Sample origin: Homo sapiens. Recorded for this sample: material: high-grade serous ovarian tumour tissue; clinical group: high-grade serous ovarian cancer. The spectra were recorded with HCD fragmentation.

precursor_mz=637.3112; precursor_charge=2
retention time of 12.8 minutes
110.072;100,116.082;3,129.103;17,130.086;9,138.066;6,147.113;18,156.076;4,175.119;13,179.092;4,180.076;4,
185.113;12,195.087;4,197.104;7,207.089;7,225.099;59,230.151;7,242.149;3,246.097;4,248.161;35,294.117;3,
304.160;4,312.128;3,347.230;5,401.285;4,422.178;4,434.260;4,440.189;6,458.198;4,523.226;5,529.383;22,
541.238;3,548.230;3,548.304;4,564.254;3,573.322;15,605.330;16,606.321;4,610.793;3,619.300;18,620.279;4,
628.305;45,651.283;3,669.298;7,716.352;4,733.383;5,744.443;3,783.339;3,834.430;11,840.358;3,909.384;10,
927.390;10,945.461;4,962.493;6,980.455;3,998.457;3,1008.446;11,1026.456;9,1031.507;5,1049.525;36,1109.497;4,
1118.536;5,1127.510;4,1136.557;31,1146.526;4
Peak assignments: imm. H 110.072, y1-H2O 129.103, y1-NH3 130.086, y1 147.113, a2 197.104, b2-H2O 207.089, b2 225.099, y2-H2O 230.151, y2 248.161, b3-H2O 294.117, b3 312.128, y3 347.230, b4-H2O 422.178, y4 434.260, b4 440.189, b5-H2O 523.226, b5 541.238, y6 548.304, b12(2+) 564.254, y7 605.330, precursor-H2O(2+) 628.305, b6-H2O 651.283, b6 669.298, y8-NH3 716.352, y8 733.383, b8 783.339, y9 834.430, b9 840.358, b10-H2O 909.384, b10 927.390, y10-NH3 945.461, y10 962.493, b11-H2O 1008.446, b11 1026.456, y11-H2O 1031.507, y11 1049.525, b12-H2O 1109.497, y12-H2O 1118.536, b12 1127.510, y12 1136.557
Proposed peptide: HSSQTQGGGSVTK [confident]
Modifications: none | Precursor error: +1.6 ppm | Bonds covered: 12 of 12 | From protein: Prelamin-A/C (LMNA, P02545) | Location: 405-417 | Taxon: Homo sapiens | Stretches of unproven order: none